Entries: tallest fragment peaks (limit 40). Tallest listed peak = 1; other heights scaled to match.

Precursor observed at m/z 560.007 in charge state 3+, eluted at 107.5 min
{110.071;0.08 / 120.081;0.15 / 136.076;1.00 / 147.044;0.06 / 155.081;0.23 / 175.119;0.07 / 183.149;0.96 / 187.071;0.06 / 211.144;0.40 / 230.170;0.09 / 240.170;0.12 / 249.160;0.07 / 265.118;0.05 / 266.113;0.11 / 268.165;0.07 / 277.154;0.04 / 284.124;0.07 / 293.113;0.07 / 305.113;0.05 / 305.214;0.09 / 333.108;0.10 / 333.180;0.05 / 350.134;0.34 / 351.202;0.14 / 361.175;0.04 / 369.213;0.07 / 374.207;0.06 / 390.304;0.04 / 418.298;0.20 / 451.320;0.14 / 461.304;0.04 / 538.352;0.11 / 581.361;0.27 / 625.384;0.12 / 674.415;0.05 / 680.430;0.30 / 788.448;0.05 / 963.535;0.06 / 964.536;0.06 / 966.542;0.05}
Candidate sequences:
1. (tmtpro)-LYVPLYSSK(tmtpro) [99%]
Modified residues: a TMTpro tag on the N-terminus and a TMTpro tag on K9
Calculated mass: 1676.9998 Da
Cleavages seen: 7 of 8
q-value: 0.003
Taxon: Homo sapiens
Order taken from the database: P4-L5
Fragment assignments:
{110.071;0.08 = ? / 120.081;0.15 = ? / 136.076;1.00 = Imm-Y / 147.044;0.06 = ? / 155.081;0.23 = ? / 175.119;0.07 = ? / 183.149;0.96 = ? / 187.071;0.06 = ? / 211.144;0.40 = ? / 230.170;0.09 = ? / 240.170;0.12 = ? / 249.160;0.07 = ? / 265.118;0.05 = ? / 266.113;0.11 = ? / 268.165;0.07 = ? / 277.154;0.04 = ? / 284.124;0.07 = ? / 293.113;0.07 = ? / 305.113;0.05 = ? / 305.214;0.09 = whole tag / 333.108;0.10 = ? / 333.180;0.05 = ? / 350.134;0.34 = ? / 351.202;0.14 = ? / 361.175;0.04 = ? / 369.213;0.07 = ? / 374.207;0.06 = int(PLY) / 390.304;0.04 = a1+ / 418.298;0.20 = b1+ / 451.320;0.14 = y1+ / 461.304;0.04 = ? / 538.352;0.11 = y2+ / 581.361;0.27 = b2+ / 625.384;0.12 = y3+ / 674.415;0.05 = ? / 680.430;0.30 = b3+ / 788.448;0.05 = y4+ / 963.535;0.06 = ? / 964.536;0.06 = ? / 966.542;0.05 = ?}

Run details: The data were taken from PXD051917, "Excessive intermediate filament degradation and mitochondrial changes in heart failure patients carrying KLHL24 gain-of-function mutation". Species of origin: Homo sapiens. Proteolytic enzyme: trypsin. The instrument in this experiment was Orbitrap Exploris 480; ions were fragmented by HCD.